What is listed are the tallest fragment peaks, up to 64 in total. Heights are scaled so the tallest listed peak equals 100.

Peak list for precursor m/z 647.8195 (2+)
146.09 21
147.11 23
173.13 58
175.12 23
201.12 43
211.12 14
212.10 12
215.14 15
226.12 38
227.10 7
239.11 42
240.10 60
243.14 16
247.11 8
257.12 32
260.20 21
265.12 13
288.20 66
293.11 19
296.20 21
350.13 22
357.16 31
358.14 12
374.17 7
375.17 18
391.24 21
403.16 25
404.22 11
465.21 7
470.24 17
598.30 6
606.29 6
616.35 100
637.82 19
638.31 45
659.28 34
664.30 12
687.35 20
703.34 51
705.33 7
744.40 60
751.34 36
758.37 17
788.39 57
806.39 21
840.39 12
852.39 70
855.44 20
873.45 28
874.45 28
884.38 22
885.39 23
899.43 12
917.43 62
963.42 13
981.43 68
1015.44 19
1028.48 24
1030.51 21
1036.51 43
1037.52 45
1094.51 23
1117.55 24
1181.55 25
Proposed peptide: ISIETSNM(ox)DIR
Confidence in the match: near certain
Modified residues: oxidation on M8 | Chemical formula: C52H91N15O21S | Precursor mass error: +0.8 ppm | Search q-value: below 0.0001 | Residues whose order the peaks leave open: N7-D9
Matched peaks: a2 173.13; y1 175.12; b2 201.12; y2 288.20; b3-H2O 296.20; y5 664.30; y6 751.34; y7-CH4SO 788.39; y7 852.39; y8-CH4SO 917.43; y8-H2O 963.42; y8 981.43; y9-CH4SO 1030.51; y9 1094.51; y10-CH4SO 1117.55; y10 1181.55
Likely also present: QGAAPPEFISTHPSDQTR [z=3] - b3 257.12; y3 404.22; y6 703.34; y7 840.39; y9 1028.48

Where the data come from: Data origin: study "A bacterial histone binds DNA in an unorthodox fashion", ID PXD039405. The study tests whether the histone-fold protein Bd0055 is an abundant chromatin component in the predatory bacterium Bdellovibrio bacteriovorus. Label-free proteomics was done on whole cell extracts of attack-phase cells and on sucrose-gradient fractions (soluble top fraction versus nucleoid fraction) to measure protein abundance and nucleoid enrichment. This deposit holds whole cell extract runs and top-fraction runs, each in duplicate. The sample: organism: Bdellovibrio bacteriovorus; material: cells; extract: whole cell extract; method: Q Exactive, HCD, 120 min gradient. The protease here was trypsin. How were the ions fragmented? By HCD.